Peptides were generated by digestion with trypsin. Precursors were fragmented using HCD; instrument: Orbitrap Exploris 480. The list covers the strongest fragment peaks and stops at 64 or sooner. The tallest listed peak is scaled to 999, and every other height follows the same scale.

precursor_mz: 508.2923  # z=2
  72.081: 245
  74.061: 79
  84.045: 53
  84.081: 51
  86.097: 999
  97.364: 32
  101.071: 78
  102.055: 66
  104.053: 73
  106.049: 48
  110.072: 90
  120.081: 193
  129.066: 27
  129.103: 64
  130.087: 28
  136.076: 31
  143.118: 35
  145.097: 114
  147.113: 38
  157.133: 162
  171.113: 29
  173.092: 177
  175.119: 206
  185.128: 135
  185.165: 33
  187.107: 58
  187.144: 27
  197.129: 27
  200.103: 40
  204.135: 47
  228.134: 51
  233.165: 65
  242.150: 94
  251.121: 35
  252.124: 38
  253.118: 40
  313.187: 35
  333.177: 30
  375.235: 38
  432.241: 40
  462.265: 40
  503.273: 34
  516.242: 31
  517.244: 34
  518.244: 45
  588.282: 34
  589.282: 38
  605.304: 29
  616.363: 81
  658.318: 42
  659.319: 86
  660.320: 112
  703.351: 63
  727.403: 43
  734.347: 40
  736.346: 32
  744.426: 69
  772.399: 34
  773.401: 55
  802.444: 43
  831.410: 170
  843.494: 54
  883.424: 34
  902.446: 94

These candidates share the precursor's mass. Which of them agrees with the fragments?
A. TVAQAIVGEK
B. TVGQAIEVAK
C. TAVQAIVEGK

Best fit: C
Totals of matched b and y ions: 5 for A, 1 for B and 8 for C.

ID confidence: near certain
Ion assignments: 147.113: y1, 204.135: y2, 333.177: y3, 432.241: y4, 616.363: y6, 744.426: y7, 843.494: y8, 173.092: b2, 129.103: y1-H2O, 130.087: y1-NH3, 187.107: y2-NH3, 727.403: y7-NH3, 74.061: a1, 145.097: a2, 143.118: int AV-CO, 171.113: int AV, 200.103: int QA, 228.134: int VQ, 72.081: imm V, 84.045: imm E-H2O, 84.081: imm K-NH3, 86.097: imm L/I, 101.071: imm Q, 102.055: imm E
Further peaks fit a co-eluting peptide: IAGAAEAWAR, 2+, precursor 508.27. Ions: 175.119: y1, 185.128: b2, 242.150: b3, 313.187: b4, 503.273: y4, 703.351: y6, 831.410: y8, 902.446: y9